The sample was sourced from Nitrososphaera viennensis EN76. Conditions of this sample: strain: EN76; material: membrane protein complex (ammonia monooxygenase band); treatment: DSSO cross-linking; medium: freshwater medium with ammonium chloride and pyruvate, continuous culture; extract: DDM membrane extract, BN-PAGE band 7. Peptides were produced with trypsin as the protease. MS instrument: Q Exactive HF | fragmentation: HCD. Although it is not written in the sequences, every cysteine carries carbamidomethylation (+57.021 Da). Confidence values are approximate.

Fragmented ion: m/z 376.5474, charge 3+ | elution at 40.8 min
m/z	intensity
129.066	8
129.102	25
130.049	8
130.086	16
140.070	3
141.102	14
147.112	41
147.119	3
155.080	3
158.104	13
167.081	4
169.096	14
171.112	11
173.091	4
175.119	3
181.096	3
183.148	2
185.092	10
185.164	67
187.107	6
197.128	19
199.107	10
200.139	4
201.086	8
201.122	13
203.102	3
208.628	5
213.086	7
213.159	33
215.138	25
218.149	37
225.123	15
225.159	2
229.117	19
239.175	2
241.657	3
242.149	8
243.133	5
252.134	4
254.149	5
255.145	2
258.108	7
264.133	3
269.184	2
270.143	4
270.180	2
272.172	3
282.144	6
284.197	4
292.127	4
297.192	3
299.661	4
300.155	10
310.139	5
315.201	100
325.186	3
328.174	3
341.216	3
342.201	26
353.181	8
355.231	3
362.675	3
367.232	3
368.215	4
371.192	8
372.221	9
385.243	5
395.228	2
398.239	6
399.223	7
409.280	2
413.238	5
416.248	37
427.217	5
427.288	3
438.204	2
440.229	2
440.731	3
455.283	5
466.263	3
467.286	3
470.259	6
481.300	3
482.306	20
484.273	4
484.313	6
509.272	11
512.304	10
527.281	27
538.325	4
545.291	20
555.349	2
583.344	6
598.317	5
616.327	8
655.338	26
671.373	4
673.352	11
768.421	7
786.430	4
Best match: LVELGAETPAK [99%]
Modifications: none
Chemical formula: C50H86N12O17
Calculated mass: 1126.6234 Da
Bonds covered: 9 of 10
Order not fixed by the main ion series: L1-V2
Peak identities:
  129.066 int GA
  129.102 y(1)-H2O
  130.086 y(1)-NH3
  141.102 int PA-CO
  147.112 y(1)
  158.104 y(3)²⁺
  169.096 int PA
  171.112 int LG
  173.091 int AE-CO
  181.096 int TP-H2O
  185.164 a(2)
  199.107 int TP
  200.139 y(2)-H2O
  201.086 int AE
  201.122 y(2)-NH3
  208.628 y(4)²⁺
  213.159 b(2)
  215.138 int EL-CO
  218.149 y(2)
  225.123 int EL-H2O
  229.117 int VE
  242.149 int LGA
  243.133 int EL
  252.134 int TPA-H2O
  258.108 int GAE
  270.143 int TPA
  297.192 y(3)-H2O
  299.661 y(6)-H2O²⁺
  300.155 y(6)-NH3²⁺
  315.201 y(3)
  328.174 y(7)-H2O²⁺
  342.201 b(3)
  371.192 int ELGA
  398.239 y(4)-H2O
  399.223 y(4)-NH3
  416.248 y(4)
  427.288 a(4)
  455.283 b(4)
  484.313 a(5)
  512.304 b(5)
  527.281 y(5)-H2O
  545.291 y(5)
  555.349 a(6)
  583.344 b(6)
  598.317 y(6)-H2O
  616.327 y(6)
  655.338 y(7)-H2O
  673.352 y(7)
  768.421 y(8)-H2O
  786.430 y(8)